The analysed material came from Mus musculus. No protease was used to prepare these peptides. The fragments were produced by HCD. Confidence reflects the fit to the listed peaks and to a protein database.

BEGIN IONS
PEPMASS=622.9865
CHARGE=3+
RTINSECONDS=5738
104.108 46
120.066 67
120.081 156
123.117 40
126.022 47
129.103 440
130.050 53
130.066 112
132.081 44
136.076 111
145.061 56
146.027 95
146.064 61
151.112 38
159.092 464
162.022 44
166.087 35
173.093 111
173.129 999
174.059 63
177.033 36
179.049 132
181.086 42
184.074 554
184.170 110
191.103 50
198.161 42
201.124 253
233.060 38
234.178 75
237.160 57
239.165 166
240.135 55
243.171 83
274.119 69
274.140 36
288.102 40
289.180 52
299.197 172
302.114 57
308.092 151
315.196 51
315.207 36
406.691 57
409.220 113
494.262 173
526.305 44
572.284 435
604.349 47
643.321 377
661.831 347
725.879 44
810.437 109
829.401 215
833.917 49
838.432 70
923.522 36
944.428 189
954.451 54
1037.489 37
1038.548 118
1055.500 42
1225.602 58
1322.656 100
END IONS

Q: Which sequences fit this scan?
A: SLSEKPPAIDWAYYRA - 99%

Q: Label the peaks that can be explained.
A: imm(Y) 136.076, imm(W) 159.092, a2 173.129, b2 201.124, int(DW-CO) 274.119, int(DW) 302.114, y6-NH3++ 406.691, y3 409.220, int(PPAID) 494.262, y4 572.284, y5 643.321, y11++ 661.831, y12++ 725.879, b8 810.437, y6 829.401, y14++ 833.917, b9 923.522, y7 944.428, b10 1038.548, y10 1225.602, y11 1322.656

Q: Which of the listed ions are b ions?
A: b2, b8, b9 and b10.